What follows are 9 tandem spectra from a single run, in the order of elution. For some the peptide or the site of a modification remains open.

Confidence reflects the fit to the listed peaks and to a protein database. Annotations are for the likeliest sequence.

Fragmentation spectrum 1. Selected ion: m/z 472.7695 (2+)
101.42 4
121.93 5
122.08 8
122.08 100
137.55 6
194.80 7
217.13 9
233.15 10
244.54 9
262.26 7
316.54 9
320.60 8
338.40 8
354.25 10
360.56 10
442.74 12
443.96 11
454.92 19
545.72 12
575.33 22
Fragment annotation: none made
Interpretation: none found

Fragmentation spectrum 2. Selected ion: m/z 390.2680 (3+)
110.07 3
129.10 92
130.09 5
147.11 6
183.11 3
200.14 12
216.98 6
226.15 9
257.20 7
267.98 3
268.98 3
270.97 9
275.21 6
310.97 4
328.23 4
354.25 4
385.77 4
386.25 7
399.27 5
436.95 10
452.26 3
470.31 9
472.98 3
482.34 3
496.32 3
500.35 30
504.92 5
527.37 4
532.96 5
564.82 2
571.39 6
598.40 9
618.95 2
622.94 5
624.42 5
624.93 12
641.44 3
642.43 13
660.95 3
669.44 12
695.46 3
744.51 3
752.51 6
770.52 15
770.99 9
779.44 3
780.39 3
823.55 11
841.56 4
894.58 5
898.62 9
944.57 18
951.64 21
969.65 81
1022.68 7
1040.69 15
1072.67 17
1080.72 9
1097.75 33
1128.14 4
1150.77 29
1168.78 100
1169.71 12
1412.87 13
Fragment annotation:
* 147.11 = y1 +K
* 275.21 = y2 +K
* 500.35 = y4 +PK
* 571.39 = y5 +A
* 642.43 = y6 +A
* 770.52 = y7 +K
* 385.77 = y7++
* 898.62 = y8 +K
* 969.65 = y9 +A
* 1097.75 = y10 +K
* 200.14 = b2 +AK
* 399.27 = b4 +AK
* 527.37 = b5 +K
* 598.40 = b6 +A
* 669.44 = b7 +A
* 894.58 = b9 +PK
* 1022.68 = b10 +K
* 129.10 = y1-H2O
* 130.09 = y1-NH3
* 257.20 = y2-H2O
* 482.34 = y4-H2O
* 1080.72 = y10-NH3
* 183.11 = b2-NH3
* 641.44 = a7
* 1168.78 = precursor
* 328.23 = internal KAK
* 354.25 = internal PKK
Interpretation: AKAKKAAPKKK
Probability: 0.99

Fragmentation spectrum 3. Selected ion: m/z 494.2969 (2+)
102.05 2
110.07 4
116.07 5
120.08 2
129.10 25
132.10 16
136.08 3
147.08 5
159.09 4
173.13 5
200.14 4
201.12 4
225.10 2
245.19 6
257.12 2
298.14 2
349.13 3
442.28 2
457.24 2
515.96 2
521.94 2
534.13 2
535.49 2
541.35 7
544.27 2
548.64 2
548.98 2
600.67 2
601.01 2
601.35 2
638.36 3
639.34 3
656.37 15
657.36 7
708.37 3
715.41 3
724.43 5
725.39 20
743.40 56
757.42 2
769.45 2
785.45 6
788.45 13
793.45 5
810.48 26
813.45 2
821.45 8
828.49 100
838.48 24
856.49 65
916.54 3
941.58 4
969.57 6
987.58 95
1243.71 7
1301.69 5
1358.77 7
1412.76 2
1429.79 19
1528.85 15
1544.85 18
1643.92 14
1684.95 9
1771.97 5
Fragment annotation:
* 132.10 = y1 +L
* 245.19 = y2 +I
* 788.45 = y7
* 916.54 = y8 +K
* 200.14 = b2 +AK
* 442.28 = b4 +KN
* 541.35 = b5 +V
* 656.37 = b6 +D
* 743.40 = b7 +S
* 856.49 = b8 +I
* 638.36 = b6-H2O
* 639.34 = b6-NH3
* 725.39 = b7-H2O
* 838.48 = b8-H2O
* 715.41 = a7
* 828.49 = a8
* 987.58 = precursor
* 457.24 = internal KNVD
Interpretation: AKKNVDSIL
Probability: 0.98

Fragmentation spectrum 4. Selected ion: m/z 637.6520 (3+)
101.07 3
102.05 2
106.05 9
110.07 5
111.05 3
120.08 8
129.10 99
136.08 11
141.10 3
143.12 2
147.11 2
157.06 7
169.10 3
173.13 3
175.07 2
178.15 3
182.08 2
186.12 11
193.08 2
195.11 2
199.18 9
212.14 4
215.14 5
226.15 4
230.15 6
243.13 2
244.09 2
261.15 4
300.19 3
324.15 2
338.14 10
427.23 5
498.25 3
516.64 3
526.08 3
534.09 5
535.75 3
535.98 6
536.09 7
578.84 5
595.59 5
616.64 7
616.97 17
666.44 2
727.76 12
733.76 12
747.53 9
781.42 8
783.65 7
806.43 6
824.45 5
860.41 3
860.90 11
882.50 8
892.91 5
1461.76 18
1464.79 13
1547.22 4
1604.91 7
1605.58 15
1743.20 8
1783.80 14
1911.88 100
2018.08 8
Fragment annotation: none made
Interpretation: not identified

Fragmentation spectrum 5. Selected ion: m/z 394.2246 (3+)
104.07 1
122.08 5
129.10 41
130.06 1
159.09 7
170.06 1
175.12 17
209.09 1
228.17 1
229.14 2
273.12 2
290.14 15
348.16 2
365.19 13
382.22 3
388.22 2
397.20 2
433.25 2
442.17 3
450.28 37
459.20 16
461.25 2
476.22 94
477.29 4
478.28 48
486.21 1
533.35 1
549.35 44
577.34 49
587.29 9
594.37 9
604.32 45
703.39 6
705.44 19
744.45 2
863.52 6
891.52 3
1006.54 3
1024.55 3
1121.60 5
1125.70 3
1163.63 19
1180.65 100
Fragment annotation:
* 175.12 = y1 +R
* 290.14 = y2 +D
* 476.22 = y3 +W
* 604.32 = y4 +K
* 703.39 = y5 +V
* 209.09 = b2 +[Gln->pyro-Glu]-QP
* 365.19 = b3 +R
* 478.28 = b4 +I
* 577.34 = b5 +V
* 705.44 = b6 +K
* 891.52 = b7 +W
* 1006.54 = b8 +D
* 273.12 = y2-NH3
* 459.20 = y3-NH3
* 587.29 = y4-NH3
* 348.16 = b3-NH3
* 461.25 = b4-NH3
* 450.28 = a4
* 549.35 = a5
* 863.52 = a7
* 388.22 = precursor-H2O+++
* 1180.65 = precursor
* 228.17 = internal VK
* 159.09 = immonium W
Interpretation: [Gln->pyro-Glu]-QPRIVKWDR
Probability: 0.99

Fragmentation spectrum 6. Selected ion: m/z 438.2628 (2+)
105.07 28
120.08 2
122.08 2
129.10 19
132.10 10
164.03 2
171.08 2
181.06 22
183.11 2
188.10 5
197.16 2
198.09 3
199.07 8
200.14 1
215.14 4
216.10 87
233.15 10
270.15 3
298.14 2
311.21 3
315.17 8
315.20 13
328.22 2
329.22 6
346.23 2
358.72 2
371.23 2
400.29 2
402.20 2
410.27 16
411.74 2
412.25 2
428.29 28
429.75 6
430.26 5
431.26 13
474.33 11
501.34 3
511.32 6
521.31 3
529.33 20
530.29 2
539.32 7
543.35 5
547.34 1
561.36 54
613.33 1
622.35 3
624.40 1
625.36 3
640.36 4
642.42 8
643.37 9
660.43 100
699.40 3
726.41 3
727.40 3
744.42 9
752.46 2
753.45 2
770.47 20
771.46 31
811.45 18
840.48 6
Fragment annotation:
* 132.10 = y1 +L
* 233.15 = y2 +T
* 346.23 = y3 +L
* 474.33 = y4 +K
* 561.36 = y5 +S
* 660.43 = y6 +V
* 216.10 = b2 +SQ
* 315.17 = b3 +V
* 402.20 = b4 +S
* 530.29 = b5 +K
* 643.37 = b6 +L
* 744.42 = b7 +T
* 215.14 = y2-H2O
* 328.22 = y3-H2O
* 543.35 = y5-H2O
* 642.42 = y6-H2O
* 770.47 = y7-H2O
* 771.46 = y7-NH3
* 198.09 = b2-H2O
* 199.07 = b2-NH3
* 298.14 = b3-NH3
* 625.36 = b6-H2O
* 726.41 = b7-H2O
* 727.40 = b7-NH3
* 188.10 = a2
* 429.75 = precursor-NH3++
* 311.21 = internal SKL-H2O
* 315.20 = internal VSK
* 329.22 = internal SKL
* 428.29 = internal VSKL
* 430.26 = internal SKLT
Interpretation: SQVSKLTL
Probability: 0.98

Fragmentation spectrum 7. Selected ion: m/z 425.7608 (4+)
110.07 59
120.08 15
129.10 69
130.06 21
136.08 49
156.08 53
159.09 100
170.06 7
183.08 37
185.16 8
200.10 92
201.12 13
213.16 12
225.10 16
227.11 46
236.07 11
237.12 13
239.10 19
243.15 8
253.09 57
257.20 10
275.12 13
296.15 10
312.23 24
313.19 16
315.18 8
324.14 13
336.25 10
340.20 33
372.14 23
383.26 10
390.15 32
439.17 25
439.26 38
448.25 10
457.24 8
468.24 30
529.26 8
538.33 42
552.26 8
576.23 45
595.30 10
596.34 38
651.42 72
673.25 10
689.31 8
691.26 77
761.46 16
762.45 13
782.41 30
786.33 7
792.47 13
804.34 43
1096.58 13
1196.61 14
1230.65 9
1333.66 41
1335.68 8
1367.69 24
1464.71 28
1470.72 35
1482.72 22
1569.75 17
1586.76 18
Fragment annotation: none made
Interpretation: unknown
A peptide near this m/z would explain some peaks: LDHHWDLWKKTYG, 4+, precursor 425.47. Ions: y2 239.10, y4 468.24, y5 596.34, b5 689.31, y6 782.41, b6 804.34, y9 1196.61, y11 1470.72

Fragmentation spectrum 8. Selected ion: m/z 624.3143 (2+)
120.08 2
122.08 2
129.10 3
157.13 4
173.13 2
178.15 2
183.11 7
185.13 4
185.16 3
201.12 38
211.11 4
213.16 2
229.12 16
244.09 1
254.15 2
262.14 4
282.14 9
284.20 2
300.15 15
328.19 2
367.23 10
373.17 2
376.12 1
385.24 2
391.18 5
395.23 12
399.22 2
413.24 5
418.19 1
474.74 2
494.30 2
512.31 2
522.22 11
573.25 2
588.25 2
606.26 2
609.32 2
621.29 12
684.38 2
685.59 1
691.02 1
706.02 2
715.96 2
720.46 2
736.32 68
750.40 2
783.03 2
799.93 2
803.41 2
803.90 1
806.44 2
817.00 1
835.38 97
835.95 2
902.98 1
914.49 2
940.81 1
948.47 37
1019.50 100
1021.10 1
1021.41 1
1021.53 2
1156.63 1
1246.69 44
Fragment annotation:
* 262.14 = y2 +DK
* 391.18 = y3 +E
* 522.22 = y4 +M
* 621.29 = y5 +V
* 736.32 = y6 +D
* 835.38 = y7 +V
* 418.19 = y7++
* 948.47 = y8 +L
* 474.74 = y8++
* 1019.50 = y9 +A
* 229.12 = b2 +EV
* 300.15 = b3 +A
* 413.24 = b4 +L
* 512.31 = b5 +V
* 129.10 = y1-H2O
* 373.17 = y3-H2O
* 211.11 = b2-H2O
* 282.14 = b3-H2O
* 395.23 = b4-H2O
* 494.30 = b5-H2O
* 609.32 = b6-H2O
* 201.12 = a2
* 385.24 = a4
* 157.13 = internal AL-CO
* 185.13 = internal AL
* 185.16 = internal LV-CO
* 213.16 = internal LV
* 284.20 = internal VAL
* 328.19 = internal LVD
* 376.12 = internal MED
* 399.22 = internal ALVD
Interpretation: EVALVDVMEDK
Probability: 0.99

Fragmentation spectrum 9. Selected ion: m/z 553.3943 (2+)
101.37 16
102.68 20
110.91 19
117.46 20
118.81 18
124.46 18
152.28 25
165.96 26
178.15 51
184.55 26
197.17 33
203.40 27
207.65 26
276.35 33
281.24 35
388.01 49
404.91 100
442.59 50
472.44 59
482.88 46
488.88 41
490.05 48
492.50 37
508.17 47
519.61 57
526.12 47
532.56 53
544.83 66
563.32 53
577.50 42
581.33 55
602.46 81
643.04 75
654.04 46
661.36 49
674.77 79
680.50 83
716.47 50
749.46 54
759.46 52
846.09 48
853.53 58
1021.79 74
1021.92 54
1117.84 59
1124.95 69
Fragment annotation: none made
Interpretation: unidentified

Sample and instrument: The biological material was derived from Bos taurus. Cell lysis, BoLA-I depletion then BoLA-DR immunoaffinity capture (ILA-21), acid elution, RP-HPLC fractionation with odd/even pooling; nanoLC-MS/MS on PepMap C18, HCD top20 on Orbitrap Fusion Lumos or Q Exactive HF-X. Digestion: none; peptides measured without protease treatment.